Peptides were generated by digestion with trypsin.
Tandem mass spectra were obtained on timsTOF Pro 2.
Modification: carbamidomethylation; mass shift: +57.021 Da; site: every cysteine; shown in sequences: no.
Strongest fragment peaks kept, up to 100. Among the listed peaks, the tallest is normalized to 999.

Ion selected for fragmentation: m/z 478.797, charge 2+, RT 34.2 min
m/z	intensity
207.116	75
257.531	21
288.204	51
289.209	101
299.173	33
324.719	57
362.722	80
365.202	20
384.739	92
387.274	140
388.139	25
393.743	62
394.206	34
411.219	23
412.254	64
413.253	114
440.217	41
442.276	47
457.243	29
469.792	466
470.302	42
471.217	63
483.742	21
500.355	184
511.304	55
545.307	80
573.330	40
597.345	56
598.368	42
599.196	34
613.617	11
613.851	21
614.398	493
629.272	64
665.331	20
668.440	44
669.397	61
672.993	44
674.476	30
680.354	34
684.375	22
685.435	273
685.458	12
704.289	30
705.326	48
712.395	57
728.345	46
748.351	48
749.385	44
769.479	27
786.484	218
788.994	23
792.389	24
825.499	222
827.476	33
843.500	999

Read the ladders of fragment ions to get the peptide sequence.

The precursor m/z of 478.797 at charge 2+ translates to a neutral mass of 955.579 Da.

Take water plus a proton (19.018) as the start and read the y series from the C-terminus:
y2 288.204: +269.186 = a gap (could be L/I + R, in either order)
y3 387.274: +99.070 = V
y4 500.355: +113.081 = L/I
y5 614.398: +114.043 = N
y6 685.435: +71.037 = A
y7 786.484: +101.049 = T
y8 843.500: +57.016 = G
Taking the last y ion from MH+ leaves 113.09 = L/I

b series, read from the N-terminus, starting from a proton (1.007):
b(n) 457.243: +456.236 = a stretch that the mass alone does not identify
b(n) 669.397: +212.154 = a gap (could be L/I + V, in either order)
Mass difference, last b ion to MH+ minus H2O: 269.18 = a gap (could be L/I + R, in either order)

From these steps alone: LGTANLV[gap 269.186]. Mass does not tell L from I, so L stands for either.

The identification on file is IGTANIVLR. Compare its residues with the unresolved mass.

- LR: calculated 269.185, observed 269.186
Peptide mass: 955.581 Da (calculated).

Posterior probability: 99%
Ions assigned:
- y2, 288.204
- int. ANI, 299.173
- y7-H2O^2+, 384.739
- y3, 387.274
- y7^2+, 393.743
- y8-H2O^2+, 413.253
- b5-NH3, 440.217
- b5, 457.243
- p-H2O^2+, 469.792
- y4, 500.355
- y5, 614.398
- b7, 669.397
- y6, 685.435
- y7, 786.484
- y8-H2O, 825.499
- y8, 843.500